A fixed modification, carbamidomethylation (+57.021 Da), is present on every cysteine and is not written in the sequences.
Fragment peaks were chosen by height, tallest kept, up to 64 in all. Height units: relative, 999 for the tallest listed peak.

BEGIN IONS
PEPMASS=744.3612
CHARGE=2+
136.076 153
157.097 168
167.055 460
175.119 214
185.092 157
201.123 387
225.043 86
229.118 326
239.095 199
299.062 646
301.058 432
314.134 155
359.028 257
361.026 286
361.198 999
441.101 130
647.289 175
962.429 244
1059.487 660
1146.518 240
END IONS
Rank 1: LDISPSEVNGDWR
How sure: 99%
Molecular formula: C64H98N18O23
Monoisotopic mass: 1486.7052 Da
Precursor mass error: +1.8 ppm
Intensity explained: 58%
Cleavages seen: 7 of 12
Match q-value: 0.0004
Protein match: Odorant-binding protein (Obp1f, P08937)
Location: 21-33
Neutral mass: 1486.708 Da
Cleavage: one end was not made by the enzyme
Residues the ladder does not order: L1-D2, S6-V8, N9-D11
Fragment ions:
m/z 361.20: y(2)
m/z 1059.49: y(9)
m/z 201.12: a(2)
m/z 229.12: b(2)
m/z 962.43: y(8)
m/z 1146.52: y(10)
m/z 175.12: y(1)
m/z 647.29: y(5)
m/z 157.10: int SP-28
m/z 185.09: int SP
m/z 314.13: int PSE

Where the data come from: Sample: Rattus norvegicus. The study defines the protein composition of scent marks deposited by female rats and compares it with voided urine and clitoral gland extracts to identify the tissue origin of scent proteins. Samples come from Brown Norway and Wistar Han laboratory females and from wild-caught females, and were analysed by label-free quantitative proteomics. Sample conditions: method: nanoLC-MS/MS, data-dependent acquisition, label-free. Proteins were proteolysed with trypsin.